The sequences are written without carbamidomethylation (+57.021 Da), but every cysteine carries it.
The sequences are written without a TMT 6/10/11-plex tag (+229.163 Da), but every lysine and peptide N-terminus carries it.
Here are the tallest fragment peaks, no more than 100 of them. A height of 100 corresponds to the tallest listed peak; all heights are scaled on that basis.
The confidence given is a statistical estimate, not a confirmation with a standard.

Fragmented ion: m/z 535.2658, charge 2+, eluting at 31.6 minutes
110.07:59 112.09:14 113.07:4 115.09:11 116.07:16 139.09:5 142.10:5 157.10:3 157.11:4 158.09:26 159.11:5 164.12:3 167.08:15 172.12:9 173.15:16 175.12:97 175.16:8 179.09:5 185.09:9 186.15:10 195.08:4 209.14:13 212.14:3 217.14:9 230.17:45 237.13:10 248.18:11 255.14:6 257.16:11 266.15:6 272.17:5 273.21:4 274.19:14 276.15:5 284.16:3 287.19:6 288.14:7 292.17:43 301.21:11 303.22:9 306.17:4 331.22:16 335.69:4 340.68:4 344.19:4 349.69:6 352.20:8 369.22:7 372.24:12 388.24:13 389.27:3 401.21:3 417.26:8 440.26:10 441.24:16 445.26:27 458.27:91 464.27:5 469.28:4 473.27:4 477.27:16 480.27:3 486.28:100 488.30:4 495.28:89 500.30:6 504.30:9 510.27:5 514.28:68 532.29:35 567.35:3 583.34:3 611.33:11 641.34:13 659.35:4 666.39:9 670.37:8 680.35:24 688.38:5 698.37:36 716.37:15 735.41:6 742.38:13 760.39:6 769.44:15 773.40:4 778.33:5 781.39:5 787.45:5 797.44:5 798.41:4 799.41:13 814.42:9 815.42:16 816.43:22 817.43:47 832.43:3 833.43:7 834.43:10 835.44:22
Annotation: 112.09 = Imm-R-NH3 | 157.11 = y1-H2O | 158.09 = y1-NH3 | 175.12 = y1 | 230.17 = whole tag | 257.16 = y2-NH3 | 266.15 = internal-PSV-H2O | 274.19 = y2 | 284.16 = internal-PSV | 303.22 = a1 | 331.22 = b1 | 344.19 = y3-NH3 | 388.24 = b2 | 417.26 = a3 | 440.26 = y4-H2O | 441.24 = y4-NH3 | 445.26 = b3 | 458.27 = y4 | 486.28 = p-H3PO4²⁺ | 514.28 = b4-H3PO4 | 611.33 = b5-H3PO4 | 641.34 = y7-H3PO4 | 698.37 = b6-H3PO4 | 778.33 = b6-H2O | 797.44 = b7-H3PO4
Assignment: TGGS[Phospho]PSVR
How sure: 99%
Molecular formula: C38[13C]4H74N12[15N]O17P | Error: +0.3 ppm | Explained intensity: 44% | Bonds covered: 6 of 7 | Source protein: Msx2-interacting protein (SPEN, Q96T58) | Stretches of unproven order: P5-S6

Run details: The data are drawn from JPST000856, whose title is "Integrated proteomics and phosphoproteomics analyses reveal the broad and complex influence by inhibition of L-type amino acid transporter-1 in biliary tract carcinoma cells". In terms of species, the sample is from Homo sapiens. Recorded for this sample: strain: HuCCT1; material: biliary tract cancer cells; extract: IMAC phosphopeptide enrichment. The protein sample was treated with trypsin for digestion. Recorded on Q Exactive.